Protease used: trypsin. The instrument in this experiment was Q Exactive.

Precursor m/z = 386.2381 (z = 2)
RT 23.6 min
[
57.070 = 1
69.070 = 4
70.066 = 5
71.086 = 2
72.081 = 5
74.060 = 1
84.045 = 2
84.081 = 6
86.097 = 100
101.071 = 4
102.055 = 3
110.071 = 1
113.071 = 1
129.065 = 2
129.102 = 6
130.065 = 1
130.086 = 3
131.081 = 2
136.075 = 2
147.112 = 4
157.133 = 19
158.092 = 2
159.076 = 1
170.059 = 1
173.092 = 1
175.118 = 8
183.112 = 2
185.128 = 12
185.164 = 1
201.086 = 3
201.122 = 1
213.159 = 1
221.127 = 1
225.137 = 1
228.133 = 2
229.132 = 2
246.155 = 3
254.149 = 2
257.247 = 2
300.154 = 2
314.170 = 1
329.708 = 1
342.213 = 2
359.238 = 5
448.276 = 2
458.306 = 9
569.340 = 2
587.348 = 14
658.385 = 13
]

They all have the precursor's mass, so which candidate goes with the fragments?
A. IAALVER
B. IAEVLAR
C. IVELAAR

Choice B (IAEVLAR).

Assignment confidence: very strong, 99%
Marked peaks: Imm-L/I = 86.097 | a2 = 157.133 | y5 = 587.348 | y6 = 658.385 | b2 = 185.128 | y4 = 458.306 | y1 = 175.118 | Imm-V = 72.081 | y3 = 359.238 | y2 = 246.155 | int(AE) = 201.086 | Imm-E = 102.055 | y3-17 = 342.213 | int(AEV) = 300.154 | y5-18 = 569.340 | Imm-E-18 = 84.045 | y1-17 = 158.092 | int(AE-28) = 173.092 | b3 = 314.170 | int(VL-28) = 185.164 | int(VL) = 213.159